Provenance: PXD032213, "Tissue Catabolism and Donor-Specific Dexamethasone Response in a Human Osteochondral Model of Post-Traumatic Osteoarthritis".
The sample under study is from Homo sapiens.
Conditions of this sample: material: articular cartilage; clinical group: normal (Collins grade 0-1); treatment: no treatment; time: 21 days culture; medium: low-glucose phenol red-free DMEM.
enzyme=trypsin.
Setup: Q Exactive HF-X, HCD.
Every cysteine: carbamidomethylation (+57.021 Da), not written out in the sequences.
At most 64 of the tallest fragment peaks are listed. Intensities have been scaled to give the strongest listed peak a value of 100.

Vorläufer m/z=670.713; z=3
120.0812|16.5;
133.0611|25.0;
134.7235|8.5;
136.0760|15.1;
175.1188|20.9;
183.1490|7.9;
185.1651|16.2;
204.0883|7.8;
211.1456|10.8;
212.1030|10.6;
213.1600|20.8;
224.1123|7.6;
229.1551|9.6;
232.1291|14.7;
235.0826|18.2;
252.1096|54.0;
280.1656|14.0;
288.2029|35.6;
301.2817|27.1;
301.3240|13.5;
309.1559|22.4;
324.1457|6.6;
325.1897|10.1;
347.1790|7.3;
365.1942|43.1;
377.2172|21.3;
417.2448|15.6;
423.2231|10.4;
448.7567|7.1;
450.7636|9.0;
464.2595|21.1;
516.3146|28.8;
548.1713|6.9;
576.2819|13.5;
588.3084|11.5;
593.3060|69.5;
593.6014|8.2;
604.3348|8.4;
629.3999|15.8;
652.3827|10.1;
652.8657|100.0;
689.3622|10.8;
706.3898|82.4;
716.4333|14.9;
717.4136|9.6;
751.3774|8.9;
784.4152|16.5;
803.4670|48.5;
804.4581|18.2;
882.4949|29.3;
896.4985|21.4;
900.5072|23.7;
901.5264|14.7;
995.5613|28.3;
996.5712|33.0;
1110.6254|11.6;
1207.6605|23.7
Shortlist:
* NHLVEIPPN(-nh3)LPSSLVELR (medium)
Annotation:
175.1188,y1
183.1490,internal IP-CO
185.1651,internal LV-CO
211.1456,internal IP
213.1600,internal LV
224.1123,a2
235.0826,b2-NH3
252.1096,b2
288.2029,y2
347.1790,b3-H2O
365.1942,b3
417.2448,y3
450.7636,y8²⁺
464.2595,b4
516.3146,y4
576.2819,b5-NH3
593.3060,b5
604.3348,b11²⁺
629.3999,y5
652.8657,y12²⁺
689.3622,b6-NH3
706.3898,b6
716.4333,y6
803.4670,y7
882.4949,b8-H2O
900.5072,b8
996.5712,y9-NH3
1110.6254,y10
1207.6605,b11